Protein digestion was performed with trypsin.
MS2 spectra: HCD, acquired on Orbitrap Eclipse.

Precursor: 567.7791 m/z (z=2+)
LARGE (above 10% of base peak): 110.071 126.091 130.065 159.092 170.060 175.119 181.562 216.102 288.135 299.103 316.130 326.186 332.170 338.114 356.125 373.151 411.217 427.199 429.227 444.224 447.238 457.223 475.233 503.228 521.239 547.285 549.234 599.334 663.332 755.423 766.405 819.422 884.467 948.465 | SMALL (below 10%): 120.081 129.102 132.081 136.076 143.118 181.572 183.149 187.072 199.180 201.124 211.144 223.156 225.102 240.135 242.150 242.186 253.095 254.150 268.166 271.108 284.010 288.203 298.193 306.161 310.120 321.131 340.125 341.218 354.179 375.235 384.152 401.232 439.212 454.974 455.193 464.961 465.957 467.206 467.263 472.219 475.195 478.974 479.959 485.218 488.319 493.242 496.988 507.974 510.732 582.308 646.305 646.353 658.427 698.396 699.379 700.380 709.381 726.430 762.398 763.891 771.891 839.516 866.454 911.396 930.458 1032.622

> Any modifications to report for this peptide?
Yes. Reportable: oxidation on M7.

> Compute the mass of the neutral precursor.
Evaluating 2 × (m/z − 1.00728) gives 1133.544 Da.

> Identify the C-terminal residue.
The residue is arginine (R).

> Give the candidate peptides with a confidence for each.
WEGVPIM[+15.9949]MR
Conf.: 0.90
Alternatives: WEGVPIMM[+15.9949]R 0.10
The site of the modification is ambiguous.

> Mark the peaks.
175.119 y1; 306.161 y2; 663.332 y5; 332.170 y5++; 762.398 y6; 819.422 y7; 948.465 y8; 316.130 b2; 373.151 b3; 472.219 b4; 599.334 y5-CH4SO; 646.305 y5-NH3; 755.423 y7-CH4SO; 884.467 y8-CH4SO; 930.458 y8-H2O; 288.135 a2; 444.224 a4; 254.150 internal-GVP; 159.092 imm(W)

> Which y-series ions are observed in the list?
y1, y2, y5, y6, y7 and y8.

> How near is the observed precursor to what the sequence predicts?
Taking 567.7754 as the calculated m/z, the error equals +6.6 ppm.

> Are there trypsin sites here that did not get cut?
No missed cleavages.